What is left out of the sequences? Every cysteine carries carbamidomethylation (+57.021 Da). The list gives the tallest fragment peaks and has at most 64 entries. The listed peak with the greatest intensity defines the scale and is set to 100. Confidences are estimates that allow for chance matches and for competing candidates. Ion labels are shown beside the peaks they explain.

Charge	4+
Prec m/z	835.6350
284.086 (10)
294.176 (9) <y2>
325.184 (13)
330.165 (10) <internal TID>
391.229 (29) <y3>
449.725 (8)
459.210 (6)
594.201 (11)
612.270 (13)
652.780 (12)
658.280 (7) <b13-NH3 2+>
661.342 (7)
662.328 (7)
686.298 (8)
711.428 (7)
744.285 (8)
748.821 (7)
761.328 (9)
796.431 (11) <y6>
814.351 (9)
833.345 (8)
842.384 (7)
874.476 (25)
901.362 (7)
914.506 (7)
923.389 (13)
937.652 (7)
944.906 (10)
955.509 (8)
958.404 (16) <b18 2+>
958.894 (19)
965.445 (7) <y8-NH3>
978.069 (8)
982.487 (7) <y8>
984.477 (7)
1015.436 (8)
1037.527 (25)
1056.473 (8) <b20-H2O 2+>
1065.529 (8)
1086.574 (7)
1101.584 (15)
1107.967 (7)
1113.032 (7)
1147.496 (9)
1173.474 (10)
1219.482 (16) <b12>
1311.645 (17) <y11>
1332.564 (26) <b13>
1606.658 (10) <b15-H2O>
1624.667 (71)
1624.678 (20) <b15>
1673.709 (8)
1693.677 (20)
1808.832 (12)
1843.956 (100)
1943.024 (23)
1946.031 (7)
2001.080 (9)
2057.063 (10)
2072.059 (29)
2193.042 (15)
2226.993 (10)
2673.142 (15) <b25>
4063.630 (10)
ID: SKTDCHGGMSGTIYEYGALTIDGEEYIPFK
ID confidence: 0.90
Calculated monoisotopic mass: 3338.5111 Da
Mass error: -0.1 ppm
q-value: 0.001
Protein match: Glutathione peroxidase 3 (Gpx3, P46412)
Location: 28-57
Neutral mass: 3338.511 Da

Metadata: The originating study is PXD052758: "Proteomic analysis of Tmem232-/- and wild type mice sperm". Taxonomy: Mus musculus. Recorded for this sample: material: sperm from caudal epididymis; time: 8 weeks old; multiplexed genotypes: Tmem232 knockout and wild type. The proteins had been digested by trypsin. Mass spectrometer used: timsTOF Pro. Processing: isotope clusters collapsed and converted to charge 1; other peaks left as measured.